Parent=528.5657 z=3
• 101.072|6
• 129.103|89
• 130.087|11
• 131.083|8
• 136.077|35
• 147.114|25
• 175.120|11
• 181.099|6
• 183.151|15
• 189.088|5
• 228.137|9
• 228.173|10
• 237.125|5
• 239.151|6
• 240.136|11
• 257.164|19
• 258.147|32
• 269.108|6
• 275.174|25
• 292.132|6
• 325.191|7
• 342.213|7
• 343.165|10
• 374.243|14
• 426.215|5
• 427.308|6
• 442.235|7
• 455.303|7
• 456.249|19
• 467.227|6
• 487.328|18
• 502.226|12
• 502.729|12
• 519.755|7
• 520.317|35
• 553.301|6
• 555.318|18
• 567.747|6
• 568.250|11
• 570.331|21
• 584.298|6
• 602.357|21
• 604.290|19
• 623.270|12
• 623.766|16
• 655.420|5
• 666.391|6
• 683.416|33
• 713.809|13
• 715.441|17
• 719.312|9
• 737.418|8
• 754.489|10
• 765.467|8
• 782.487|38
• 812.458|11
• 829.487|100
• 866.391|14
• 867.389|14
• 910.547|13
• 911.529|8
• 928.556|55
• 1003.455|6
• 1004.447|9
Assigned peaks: 175.120 [y1 +R], 467.227 [y3 +YE], 604.290 [y4 +H], 719.312 [y5 +D], 866.391 [y6 +F], 1003.455 [y7 +H], 502.226 [y7(2+)], 567.747 [y8(2+) +M], 623.270 [y9-NH3(2+)], 131.083 [a2], 101.072 [imm Q], 136.077 [imm Y], 502.729 [y7(2+) 13C], 867.389 [y6 13C]
Best hit: GTYQMHFDHYER
Confidence in the match: probable
PTMs: none; Molecular formula: C70H94N20O21S; Mass error: +8.2 ppm; Explained intensity: 16%; Bond coverage: 7 of 11; Measured neutral mass: 1582.675 Da; Order taken from the database: G1-Q4, Y10-E11
Probable co-eluting peptide: KVNIDLVQK/2 at m/z 528.83, with 147.114 [y1], 228.173 [b2], 275.174 [y2], 342.213 [b3], 374.243 [y3], 455.303 [b4], 487.328 [y4], 570.331 [b5], 602.357 [y5], 683.416 [b6], 715.441 [y6], 782.487 [b7], 829.487 [y7], 910.547 [b8], 928.556 [y8]

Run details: Proteolysis: trypsin. Spectra were acquired by HCD fragmentation; the instrument was Orbitrap Fusion Lumos.